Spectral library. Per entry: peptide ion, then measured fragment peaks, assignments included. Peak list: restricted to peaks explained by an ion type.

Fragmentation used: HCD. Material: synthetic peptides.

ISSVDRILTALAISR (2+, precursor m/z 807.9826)
557.361   1.00 (y_10^2)
798.978   0.74 (p-H2O^2)
175.119   0.53 (y_1)
844.528   0.33 (y_8)
957.614   0.25 (y_9)
1240.739   0.21 (b_12)
731.444   0.19 (y_7)
245.125   0.19 (y_2-NH3)
270.145   0.18 (b_3-H2O)
658.354   0.16 (b_6)
201.123   0.15 (b_2)
1056.609   0.14 (b_10)
158.092   0.11 (y_1-NH3)
641.327   0.11 (b_6-NH3)
1211.715   0.11 (y_11-NH3)
630.390   0.10 (y_6)
1096.678   0.09 (y_10-NH3)
1353.810   0.09 (b_13)
1169.699   0.09 (b_11)
185.129   0.09 (internal AL)
173.128   0.08 (a_2)
528.806   0.08 (b_10^2)
112.087   0.08 (immonium R-NH3)
262.151   0.08 (y_2)
559.358   0.07 (y_5)
707.928   0.07 (y_13^2)
358.209   0.07 (y_3-NH3)
183.113   0.06 (b_2-H2O)
Match probability: 99%